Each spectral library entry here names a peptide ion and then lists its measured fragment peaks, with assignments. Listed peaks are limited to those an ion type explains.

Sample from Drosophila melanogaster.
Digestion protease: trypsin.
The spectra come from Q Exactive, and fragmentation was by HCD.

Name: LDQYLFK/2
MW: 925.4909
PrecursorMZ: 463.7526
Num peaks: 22
101.071 9 immonium Q
120.081 100 immonium F
129.102 38 y1-18
130.086 13 y1-17
136.076 50 immonium Y
147.113 24 y1
201.123 17 a2
211.107 3 b2-18
229.118 30 b2
276.171 4 y2-18
277.152 7 y2-17
294.181 25 y2
357.176 3 b3
405.211 7 QYL internal
407.155 21 DQY internal
407.264 10 y3
520.243 5 b4
570.329 7 y4
681.362 10 y5-17
698.385 6 y5
796.385 2 y6-17
813.413 20 y6
Reliability: 0.99